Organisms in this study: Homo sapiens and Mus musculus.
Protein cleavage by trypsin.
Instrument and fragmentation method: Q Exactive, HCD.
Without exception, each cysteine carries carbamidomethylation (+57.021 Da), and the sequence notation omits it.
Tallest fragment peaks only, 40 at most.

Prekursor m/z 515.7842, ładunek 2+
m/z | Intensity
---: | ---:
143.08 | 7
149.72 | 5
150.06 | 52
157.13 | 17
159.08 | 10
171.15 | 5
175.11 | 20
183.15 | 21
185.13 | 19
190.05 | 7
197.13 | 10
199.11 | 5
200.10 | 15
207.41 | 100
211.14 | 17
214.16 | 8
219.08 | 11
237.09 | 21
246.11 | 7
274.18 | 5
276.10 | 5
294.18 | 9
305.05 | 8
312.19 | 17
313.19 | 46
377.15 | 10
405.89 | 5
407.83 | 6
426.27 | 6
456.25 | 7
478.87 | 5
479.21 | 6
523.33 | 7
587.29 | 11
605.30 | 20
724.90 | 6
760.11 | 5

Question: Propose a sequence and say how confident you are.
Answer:
* IAQLPLTGSM [0.99]

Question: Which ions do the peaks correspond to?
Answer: 150.06 y1, 157.13 a2, 159.08 int TG, 183.15 int LP-CO, 185.13 b2, 200.10 int AQ, 211.14 int LP, 219.08 y2-H2O, 237.09 y2, 246.11 int TGS, 276.10 y3-H2O, 294.18 int PLT-H2O, 312.19 int PLT, 313.19 b3, 377.15 y4-H2O, 426.27 b4, 456.25 int PLTGS, 523.33 b5, 587.29 y6-H2O, 605.30 y6

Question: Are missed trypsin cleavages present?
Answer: The peptide contains none.

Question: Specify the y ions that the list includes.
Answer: y1, y2 and y6.

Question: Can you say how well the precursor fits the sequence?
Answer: That is an error of +0.9 ppm, since the calculated m/z is 515.7837.